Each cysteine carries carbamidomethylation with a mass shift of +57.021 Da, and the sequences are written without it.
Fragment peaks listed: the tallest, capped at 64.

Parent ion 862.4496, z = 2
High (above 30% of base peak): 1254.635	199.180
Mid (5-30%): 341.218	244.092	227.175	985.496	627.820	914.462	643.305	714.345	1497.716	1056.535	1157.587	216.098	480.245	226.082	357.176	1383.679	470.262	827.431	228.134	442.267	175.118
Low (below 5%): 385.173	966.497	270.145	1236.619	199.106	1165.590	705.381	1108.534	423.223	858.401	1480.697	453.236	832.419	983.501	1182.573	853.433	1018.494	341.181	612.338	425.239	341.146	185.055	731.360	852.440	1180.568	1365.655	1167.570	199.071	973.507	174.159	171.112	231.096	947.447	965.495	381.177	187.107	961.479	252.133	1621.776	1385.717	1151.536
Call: IINEPTAASLAYGFEK
Estimated confidence: 99%
Share of listed intensity explained: 82% | Backbone bonds with an ion: 12 of 15
Peak assignments: [(171.11, "int PT-CO"), (199.11, "int PT"), (199.18, "a2"), (216.10, "int NE-CO"), (226.08, "int NE-H2O"), (227.18, "b2"), (228.13, "int IN"), (244.09, "int NE"), (252.13, "int PTA-H2O"), (270.15, "int PTA"), (341.15, "int NEP"), (341.18, "int PTAA"), (341.22, "b3"), (357.18, "int INE"), (423.22, "y3"), (442.27, "a4"), (453.24, "b4-NH3"), (470.26, "b4"), (480.25, "y4"), (627.82, "y12²⁺"), (643.31, "y5"), (714.35, "y6"), (827.43, "y7"), (914.46, "y8"), (985.50, "y9"), (1056.54, "y10"), (1157.59, "y11"), (1236.62, "y12-H2O"), (1254.64, "y12"), (1365.66, "y13-H2O"), (1383.68, "y13"), (1480.70, "y14-NH3"), (1497.72, "y14")]

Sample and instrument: Material from Nicotiana benthamiana was analysed. Sample conditions: material: leaf; treatment: biotin labelling; time: 2 h; extract: streptavidin enrichment of biotinylated proteins. Digest: trypsin. The instrument was Q Exactive, and the fragmentation method was HCD.